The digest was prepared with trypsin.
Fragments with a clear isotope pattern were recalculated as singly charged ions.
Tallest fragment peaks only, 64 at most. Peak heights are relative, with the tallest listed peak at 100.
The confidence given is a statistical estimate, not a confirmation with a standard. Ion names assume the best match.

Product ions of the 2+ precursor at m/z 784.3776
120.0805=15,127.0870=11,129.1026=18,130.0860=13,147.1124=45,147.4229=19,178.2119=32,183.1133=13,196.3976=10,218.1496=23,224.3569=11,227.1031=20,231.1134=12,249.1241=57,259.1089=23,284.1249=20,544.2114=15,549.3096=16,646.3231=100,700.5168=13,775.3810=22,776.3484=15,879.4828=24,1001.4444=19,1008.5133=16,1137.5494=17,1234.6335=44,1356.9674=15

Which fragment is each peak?
y(1) (147.1124) | y(2) (218.1496) | y(5) (549.3096) | y(8) (879.4828) | y(9) (1008.5133) | y(10) (1137.5494) | y(11) (1234.6335) | y(12)^2 (646.3231) | y(1)-H2O (129.1026) | y(1)-NH3 (130.0860) | b(2)-H2O (259.1089) | b(9)-H2O (1001.4444) | a(2) (249.1241) | parent-H2O^2 (775.3810) | internal-PE (227.1031) | internal-GPE (284.1249) | imm. F (120.0805)

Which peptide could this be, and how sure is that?
EFGPEEMKAVMTAK, 99%

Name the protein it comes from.
Fatty acid-binding protein, muscle (LOC118274906, A0A9R0DTL1, Spodoptera frugiperda), residues 108 to 121 (shared; other genes: 1).

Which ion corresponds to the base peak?
The ion y(12)^2 gives the peak at m/z 646.3231; it corresponds to the last 12 residues (GPEEMKAVMTAK), charge 2+.